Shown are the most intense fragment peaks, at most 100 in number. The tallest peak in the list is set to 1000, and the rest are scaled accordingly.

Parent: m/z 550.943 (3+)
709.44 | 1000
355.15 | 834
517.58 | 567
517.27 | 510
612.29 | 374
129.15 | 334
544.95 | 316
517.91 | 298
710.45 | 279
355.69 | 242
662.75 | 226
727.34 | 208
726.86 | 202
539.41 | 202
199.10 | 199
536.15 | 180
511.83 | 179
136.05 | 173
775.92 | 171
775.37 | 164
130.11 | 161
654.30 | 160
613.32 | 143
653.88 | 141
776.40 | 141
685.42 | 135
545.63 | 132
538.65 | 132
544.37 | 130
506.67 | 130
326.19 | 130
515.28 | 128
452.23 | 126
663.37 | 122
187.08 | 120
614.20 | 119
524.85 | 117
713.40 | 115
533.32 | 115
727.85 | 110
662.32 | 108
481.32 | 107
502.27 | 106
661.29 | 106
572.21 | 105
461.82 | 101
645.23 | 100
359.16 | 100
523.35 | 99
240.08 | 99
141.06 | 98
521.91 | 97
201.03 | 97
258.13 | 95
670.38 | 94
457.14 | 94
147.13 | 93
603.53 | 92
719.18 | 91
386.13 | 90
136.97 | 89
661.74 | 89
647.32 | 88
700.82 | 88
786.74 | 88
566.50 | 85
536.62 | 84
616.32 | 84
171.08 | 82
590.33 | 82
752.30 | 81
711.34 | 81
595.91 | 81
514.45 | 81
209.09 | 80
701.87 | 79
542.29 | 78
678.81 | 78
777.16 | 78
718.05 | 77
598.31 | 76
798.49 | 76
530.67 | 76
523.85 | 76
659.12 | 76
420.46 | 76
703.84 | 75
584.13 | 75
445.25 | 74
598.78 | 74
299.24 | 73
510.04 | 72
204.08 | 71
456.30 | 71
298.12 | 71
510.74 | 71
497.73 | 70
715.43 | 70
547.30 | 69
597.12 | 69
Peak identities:
386.13: y3 +NPR
515.28: y4 +E
612.29: y5 +P
709.44: y6 +P
355.15: y6^2
598.31: y10^2
662.32: y11^2 +Q
726.86: y12^2 +E
775.37: y13^2 +P
517.58: y13^3
199.10: b2 +TP
456.30: b4 +EQ
685.42: b6 +TQ
171.08: a2
544.95: precursor-H2O^3
613.32: y5 13C
710.45: y6 13C
Candidate: TPEQTQEKPPENPR
Conf.: firm
PTMs: none
Molecular formula: C69H111N21O26
Monoisotopic mass: 1649.8009 Da
Intensity explained: 33%
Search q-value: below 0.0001
Source protein: Double-stranded DNA-binding domain protein (Nmar_1452, A9A3T6)
Organism: Nitrosopumilus maritimus
Measured neutral mass: 1649.807 Da
Order not fixed by the main ion series: T5-Q6, E7-K8, N12-R14

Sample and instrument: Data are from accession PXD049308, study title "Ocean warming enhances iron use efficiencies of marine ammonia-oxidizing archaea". Sample from Nitrosopumilus maritimus SCM1. Peptides were generated by digestion with trypsin. Data were collected on Orbitrap Fusion. Fragments were measured at unit resolution, so match them within 0.5 m/z.